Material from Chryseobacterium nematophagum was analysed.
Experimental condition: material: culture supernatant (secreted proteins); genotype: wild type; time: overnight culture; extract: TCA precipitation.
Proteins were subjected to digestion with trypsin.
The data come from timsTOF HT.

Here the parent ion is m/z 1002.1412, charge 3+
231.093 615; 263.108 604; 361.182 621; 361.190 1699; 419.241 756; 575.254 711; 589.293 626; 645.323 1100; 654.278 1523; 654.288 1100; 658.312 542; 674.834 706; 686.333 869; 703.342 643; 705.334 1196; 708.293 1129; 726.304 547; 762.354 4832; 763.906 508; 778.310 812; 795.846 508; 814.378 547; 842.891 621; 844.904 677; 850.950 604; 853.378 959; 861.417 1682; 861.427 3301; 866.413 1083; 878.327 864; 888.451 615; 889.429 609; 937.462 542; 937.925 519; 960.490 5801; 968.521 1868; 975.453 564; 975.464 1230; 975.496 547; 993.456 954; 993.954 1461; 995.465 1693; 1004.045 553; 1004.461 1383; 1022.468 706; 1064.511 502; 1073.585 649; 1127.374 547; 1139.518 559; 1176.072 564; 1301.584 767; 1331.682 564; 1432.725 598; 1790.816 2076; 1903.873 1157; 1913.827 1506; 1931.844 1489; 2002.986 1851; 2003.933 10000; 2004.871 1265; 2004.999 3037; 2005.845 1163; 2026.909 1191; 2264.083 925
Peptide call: DNNPNVAQQETQYAEQTIVVGNDGPFR, 0.90
Modifications: none
Molecular formula: C127H194N38O47
Calculated mass: 3003.3959 Da
Matched intensity: 29%
Cleavages seen: 8 of 26
Neutral mass: 3003.402 Da
Matched peaks: y3 +PFR at 419.241, y6 +NDG at 705.334, y7 +G at 762.354, y8 +V at 861.417, y9 +V at 960.490, y10 +I at 1073.585, y21++ at 1176.072, b6 at 654.288, b8 +AQ at 853.378, b17 at 1931.844, y16-H2O++ at 888.451, b7-NH3 at 708.293, b17-H2O at 1913.827, b18-H2O at 2026.909